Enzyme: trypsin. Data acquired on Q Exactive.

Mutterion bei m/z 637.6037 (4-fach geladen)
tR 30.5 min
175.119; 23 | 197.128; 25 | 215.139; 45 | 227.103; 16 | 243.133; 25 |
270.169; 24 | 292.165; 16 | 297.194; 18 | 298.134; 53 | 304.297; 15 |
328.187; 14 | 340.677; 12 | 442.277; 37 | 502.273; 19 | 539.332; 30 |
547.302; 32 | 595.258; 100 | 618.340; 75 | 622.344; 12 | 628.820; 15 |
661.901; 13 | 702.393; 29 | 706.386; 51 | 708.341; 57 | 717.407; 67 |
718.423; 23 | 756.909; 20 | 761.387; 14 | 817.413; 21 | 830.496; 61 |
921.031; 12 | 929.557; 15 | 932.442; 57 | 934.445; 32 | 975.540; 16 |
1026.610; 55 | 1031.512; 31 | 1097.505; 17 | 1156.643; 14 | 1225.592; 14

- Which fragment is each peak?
  175.119 y1 +R, 547.302 y4 +C(+57.02)VL, 618.340 y5 +A, 717.407 y6 +V, 830.496 y7 +L, 929.557 y8 +V, 1026.610 y9 +P, 661.901 y12 2+ +PAK, 595.258 b5, 298.134 b5 2+, 708.341 b6 +L, 934.445 b8 +PE, 1097.505 b9 +Y, 1225.592 b10 +K, 761.387 b13 2+ +PAK, 197.128 int(PV), 227.103 int(PE), 292.165 int(YK), 297.194 int(KPA)

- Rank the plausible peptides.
  RGHEDLPEYKPAKPVLVAC(+57.02)VLR (very strong, 99%)